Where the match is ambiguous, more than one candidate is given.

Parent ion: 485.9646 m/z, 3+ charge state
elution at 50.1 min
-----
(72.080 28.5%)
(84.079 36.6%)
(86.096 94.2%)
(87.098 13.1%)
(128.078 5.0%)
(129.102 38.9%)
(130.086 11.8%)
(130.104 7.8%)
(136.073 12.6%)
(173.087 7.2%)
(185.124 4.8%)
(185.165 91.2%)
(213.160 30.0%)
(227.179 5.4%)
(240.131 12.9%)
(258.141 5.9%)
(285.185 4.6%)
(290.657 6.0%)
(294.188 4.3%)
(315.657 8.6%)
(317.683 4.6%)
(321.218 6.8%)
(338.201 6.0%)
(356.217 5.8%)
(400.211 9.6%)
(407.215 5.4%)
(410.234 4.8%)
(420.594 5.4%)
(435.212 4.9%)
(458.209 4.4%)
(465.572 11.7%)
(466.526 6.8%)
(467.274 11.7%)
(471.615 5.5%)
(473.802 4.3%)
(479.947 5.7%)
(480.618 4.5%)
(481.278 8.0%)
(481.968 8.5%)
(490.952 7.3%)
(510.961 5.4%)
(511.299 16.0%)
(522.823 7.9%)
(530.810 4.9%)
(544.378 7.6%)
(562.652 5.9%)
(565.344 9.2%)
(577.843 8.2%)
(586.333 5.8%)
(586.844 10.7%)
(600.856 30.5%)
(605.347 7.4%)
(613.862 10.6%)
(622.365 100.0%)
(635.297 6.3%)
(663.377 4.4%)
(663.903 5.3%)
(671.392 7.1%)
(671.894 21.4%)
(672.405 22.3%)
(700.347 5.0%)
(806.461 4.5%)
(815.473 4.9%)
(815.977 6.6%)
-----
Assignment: LVAEKEELLK(carb)LK (outside chance, 35%) or something else (favoured, 65%)
Observed mass: 1454.872 Da
Annotation:
* 72.080 = imm. V
* 84.079 = imm. K-NH3
* 86.096 = imm. L/I
* 129.102 = y1-H2O
* 130.086 = y1-NH3
* 130.104 = y1-H2O iso1
* 185.165 = a2
* 213.160 = b2
* 240.131 = int(EK-H2O)
* 258.141 = int(EK)
* 356.217 = int(ELL)
* 400.211 = b7²⁺
* 544.378 = y4
* 577.843 = y9-H2O²⁺
* 586.844 = y9²⁺
* 622.365 = y10²⁺
* 663.377 = y11-NH3²⁺
* 671.894 = y11²⁺

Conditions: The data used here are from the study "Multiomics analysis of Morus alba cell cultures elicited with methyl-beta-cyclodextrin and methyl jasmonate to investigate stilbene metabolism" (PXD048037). The specimen is from Morus alba. Sample details: material: suspension culture cells; extract: total protein, phenol extraction, tryptic digest. Cleavage enzyme: trypsin. The mass spectrometer used was 6550 iFunnel Q-TOF LC/MS, with CID as the fragmentation method.